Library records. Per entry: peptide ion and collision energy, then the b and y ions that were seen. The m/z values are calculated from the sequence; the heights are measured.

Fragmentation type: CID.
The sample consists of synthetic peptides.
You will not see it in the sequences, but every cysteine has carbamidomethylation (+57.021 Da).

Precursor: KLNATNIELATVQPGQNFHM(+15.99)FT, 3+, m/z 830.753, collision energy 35
```text
356.229 : 1 [b3]
414.169 : 4 [y3]
427.266 : 1 [b4]
470.703 : 2 [y7++]
499.213 : 6 [y8++]
528.314 : 4 [b5]
534.806 : 5 [b10++]
547.740 : 73 [y9++]
551.228 : 10 [y4]
585.330 : 14 [b11++]
611.769 : 20 [y10++]
634.864 : 16 [b12++]
642.357 : 8 [b6]
661.303 : 4 [y11++]
698.297 : 5 [y5]
698.893 : 48 [b13++]
711.827 : 10 [y12++]
747.346 : 7 [y13++]
755.441 : 14 [b7]
775.930 : 11 [b15++]
803.888 : 16 [y14++]
812.340 : 30 [y6]
839.960 : 5 [b16++]
868.409 : 5 [y15++]
884.484 : 11 [b8]
896.981 : 6 [b17++]
924.951 : 4 [y16++]
940.398 : 8 [y7]
970.515 : 20 [b18++]
981.973 : 5 [y17++]
997.420 : 13 [y8]
1032.496 : 6 [y18++]
1039.045 : 5 [b19++]
1068.015 : 5 [y19++]
1068.605 : 16 [b10]
1094.472 : 100 [y9]
1112.563 : 10 [b20++]
1125.036 : 4 [y20++]
1169.652 : 8 [b11]
1181.578 : 4 [y21++]
1186.097 : 8 [b21++]
1222.531 : 29 [y10]
1268.721 : 14 [b12]
1321.599 : 2 [y11]
1396.779 : 19 [b13]
1422.647 : 2 [y12]
```

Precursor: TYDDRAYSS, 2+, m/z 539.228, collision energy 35
```text
193.082 : 23 [y2]
265.118 : 26 [b2]
356.145 : 6 [y3]
361.659 : 1 [b6++]
380.145 : 10 [b3]
407.172 : 1 [y7++]
443.190 : 11 [b7++]
486.707 : 38 [b8++]
488.704 : 3 [y8++]
495.172 : 13 [b4]
583.283 : 4 [y5]
651.273 : 6 [b5]
698.310 : 8 [y6]
722.310 : 15 [b6]
813.337 : 100 [y7]
885.374 : 86 [b7]
972.406 : 11 [b8]
```

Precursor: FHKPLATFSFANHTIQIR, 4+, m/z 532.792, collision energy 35
```text
285.135 : 28 [b2]
315.700 : 3 [y5++]
347.705 : 17 [b6++]
384.230 : 11 [y6++]
398.229 : 11 [b7++]
413.230 : 3 [b3]
416.262 : 8 [y3]
441.251 : 8 [y7++]
445.239 : 8 [y11+++]
471.763 : 25 [b8++]
476.770 : 11 [y8++]
478.921 : 6 [y12+++]
500.258 : 17 [b13+++]
515.279 : 19 [b9++]
529.346 : 6 [y4]
550.304 : 36 [y9++]
572.646 : 3 [y15+++]
588.814 : 8 [b10++]
593.820 : 100 [y10++]
615.344 : 64 [y16+++]
623.366 : 8 [b5]
624.332 : 8 [b11++]
630.393 : 25 [y5]
661.030 : 22 [y17+++]
667.354 : 61 [y11++]
681.354 : 14 [b12++]
694.404 : 17 [b6]
717.878 : 36 [y12++]
753.397 : 11 [y13++]
795.451 : 8 [b7]
858.465 : 6 [y15++]
```

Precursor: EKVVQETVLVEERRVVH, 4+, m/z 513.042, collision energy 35
```text
156.077 : 1 [y1]
222.810 : 6 [y5+++]
258.145 : 1 [b2]
265.824 : 4 [y6+++]
333.712 : 13 [y5++]
341.861 : 1 [y8+++]
357.213 : 3 [b3]
379.556 : 11 [y9+++]
398.233 : 15 [y6++]
407.719 : 1 [b7++]
412.579 : 8 [y10+++]
446.261 : 21 [y11+++]
456.282 : 4 [b4]
462.754 : 3 [y7++]
489.276 : 6 [y12+++]
531.962 : 6 [y13+++]
564.985 : 10 [y14+++]
565.984 : 10 [b14+++]
568.830 : 100 [y9++]
584.340 : 1 [b5]
598.007 : 17 [y15+++]
599.007 : 6 [b15+++]
618.365 : 59 [y10++]
632.030 : 10 [b16+++]
640.706 : 3 [y16+++]
668.888 : 65 [y11++]
692.372 : 4 [b12++]
713.383 : 3 [b6]
733.410 : 32 [y12++]
797.439 : 14 [y13++]
814.430 : 1 [b7]
896.507 : 1 [y15++]
```

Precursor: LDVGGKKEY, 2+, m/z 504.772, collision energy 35
```text
182.081 : 2 [y1]
229.118 : 7 [b2]
284.160 : 1 [y4++]
312.671 : 1 [y5++]
328.187 : 2 [b3]
341.182 : 4 [y6++]
349.713 : 3 [b7++]
385.208 : 2 [b4]
390.716 : 100 [y7++]
414.235 : 13 [b8++]
439.219 : 7 [y3]
442.230 : 6 [b5]
448.230 : 20 [y8++]
567.314 : 3 [y4]
570.325 : 4 [b6]
624.335 : 7 [y5]
681.357 : 22 [y6]
698.420 : 6 [b7]
780.425 : 12 [y7]
827.462 : 4 [b8]
895.452 : 3 [y8]
```

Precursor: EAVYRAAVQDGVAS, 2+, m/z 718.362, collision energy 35
```text
333.177 : 1 [y4]
448.204 : 3 [y5]
552.278 : 3 [b10++]
576.262 : 19 [y6]
580.788 : 34 [b11++]
618.323 : 2 [y12++]
619.320 : 6 [b5]
630.323 : 100 [b12++]
665.841 : 78 [b13++]
675.331 : 10 [y7]
690.357 : 4 [b6]
746.368 : 1 [y8]
761.394 : 14 [b7]
817.405 : 3 [y9]
860.462 : 32 [b8]
973.506 : 2 [y10]
988.521 : 13 [b9]
1103.548 : 8 [b10]
1136.569 : 3 [y11]
1160.569 : 6 [b11]
1259.638 : 9 [b12]
```

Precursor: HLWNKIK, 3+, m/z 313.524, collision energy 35
```text
130.602 : 6 [y2++]
147.113 : 56 [y1]
194.650 : 12 [y3++]
219.118 : 38 [b3++]
251.150 : 94 [b2]
251.671 : 12 [y4++]
260.197 : 75 [y2]
276.140 : 12 [b4++]
340.187 : 6 [b5++]
344.711 : 25 [y5++]
388.292 : 100 [y3]
396.729 : 100 [b6++]
401.253 : 75 [y6++]
437.230 : 38 [b3]
502.335 : 19 [y4]
551.273 : 19 [b4]
```

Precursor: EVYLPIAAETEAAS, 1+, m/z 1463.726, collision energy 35
```text
715.403 : 2 [b6]
749.331 : 2 [y8]
786.440 : 3 [b7]
857.477 : 7 [b8]
959.468 : 11 [y10]
986.519 : 10 [b9]
1072.552 : 4 [y11]
1087.567 : 9 [b10]
1216.610 : 22 [b11]
1235.615 : 2 [y12]
1287.647 : 45 [b12]
1358.684 : 100 [b13]
```

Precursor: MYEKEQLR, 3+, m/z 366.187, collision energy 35
```text
295.111 : 4 [b2]
337.203 : 2 [y5++]
401.725 : 25 [y6++]
483.256 : 100 [y7++]
```

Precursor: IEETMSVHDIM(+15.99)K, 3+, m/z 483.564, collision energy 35
```text
243.134 : 14 [b2]
330.163 : 2 [y5++]
372.177 : 1 [b3]
407.232 : 1 [y3]
423.213 : 2 [y7++]
473.224 : 1 [b4]
488.733 : 1 [y8++]
522.259 : 2 [y4]
539.257 : 11 [y9++]
604.265 : 100 [b5]
651.789 : 1 [b11++]
659.318 : 13 [y5]
668.300 : 23 [y11++]
```